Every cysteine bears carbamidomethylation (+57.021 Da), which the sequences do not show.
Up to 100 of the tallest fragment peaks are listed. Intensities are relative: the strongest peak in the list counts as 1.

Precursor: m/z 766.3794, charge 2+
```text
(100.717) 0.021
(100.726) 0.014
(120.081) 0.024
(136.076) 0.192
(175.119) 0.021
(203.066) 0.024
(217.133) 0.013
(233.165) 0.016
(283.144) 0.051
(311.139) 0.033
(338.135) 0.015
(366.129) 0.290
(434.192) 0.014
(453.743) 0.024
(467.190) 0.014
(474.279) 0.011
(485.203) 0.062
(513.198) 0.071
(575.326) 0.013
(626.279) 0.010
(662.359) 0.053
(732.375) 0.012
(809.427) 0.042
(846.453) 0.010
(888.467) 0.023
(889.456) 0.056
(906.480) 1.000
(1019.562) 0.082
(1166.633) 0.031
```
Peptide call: SDYFIPFSTGK[+114.0429]R
Certainty: very high, 99%
Other contenders: none close
Molecular formula: C70H102N18O21; Calculated monoisotopic mass: 1530.7467 Da; Precursor mass error: -1.6 ppm; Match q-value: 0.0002; Taxon: Mus musculus; Residues the ladder does not order: S1-D2, G10-K11
Peak labels: {"175.119": "y1", "474.279": "y3", "575.326": "y4", "662.359": "y5", "809.427": "y6", "906.480": "y7", "453.743": "y7^2", "1019.562": "y8", "1166.633": "y9", "203.066": "b2", "366.129": "b3", "513.198": "b4", "626.279": "b5", "888.467": "y7-H2O", "889.456": "y7-NH3", "338.135": "a3", "485.203": "a4", "283.144": "YF-CO internal", "311.139": "YF internal", "120.081": "F immonium", "136.076": "Y immonium"}

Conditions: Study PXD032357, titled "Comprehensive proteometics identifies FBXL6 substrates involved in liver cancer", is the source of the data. Sample from Mus musculus. The sample: material: liver tissue; health: tumour-adjacent tissue. The peptides result from digestion with trypsin. Which instrument and fragmentation? Orbitrap Fusion and HCD.